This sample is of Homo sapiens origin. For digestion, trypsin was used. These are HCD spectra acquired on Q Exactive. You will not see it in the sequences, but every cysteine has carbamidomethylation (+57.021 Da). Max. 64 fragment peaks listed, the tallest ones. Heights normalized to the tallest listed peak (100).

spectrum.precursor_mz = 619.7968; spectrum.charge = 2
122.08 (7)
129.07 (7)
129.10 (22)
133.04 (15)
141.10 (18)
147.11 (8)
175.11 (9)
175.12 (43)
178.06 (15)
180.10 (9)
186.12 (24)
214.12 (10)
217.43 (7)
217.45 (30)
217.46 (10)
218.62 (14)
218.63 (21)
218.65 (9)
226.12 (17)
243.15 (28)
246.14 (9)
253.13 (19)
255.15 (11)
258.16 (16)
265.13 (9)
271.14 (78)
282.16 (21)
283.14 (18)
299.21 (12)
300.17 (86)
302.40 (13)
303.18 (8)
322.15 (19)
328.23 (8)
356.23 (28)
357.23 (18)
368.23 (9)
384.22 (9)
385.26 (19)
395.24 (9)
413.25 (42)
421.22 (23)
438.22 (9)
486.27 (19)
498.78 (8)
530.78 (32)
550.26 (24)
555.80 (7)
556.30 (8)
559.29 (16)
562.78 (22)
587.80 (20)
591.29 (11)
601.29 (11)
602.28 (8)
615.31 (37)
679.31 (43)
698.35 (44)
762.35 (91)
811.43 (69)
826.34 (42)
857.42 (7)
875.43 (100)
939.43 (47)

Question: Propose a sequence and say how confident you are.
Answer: GK(gg)IM(ox)EEVM(ox)R - very strong, 99%

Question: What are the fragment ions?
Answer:
- y1, 175.12
- y2, 322.15
- y3, 421.22
- y4, 550.26
- y5, 679.31
- y6, 826.34
- y7, 939.43
- y8++, 591.29
- b2, 300.17
- b3, 413.25
- y2-CH4SO, 258.16
- y3-CH4SO, 357.23
- y4-CH4SO, 486.27
- y5-CH4SO, 615.31
- y6-CH4SO, 762.35
- y7-CH4SO, 875.43
- y8-CH4SO++, 559.29
- b2-H2O, 282.16
- b2-NH3, 283.14
- b3-H2O, 395.24
- a3, 385.26
- precursor-CH4SO++, 587.80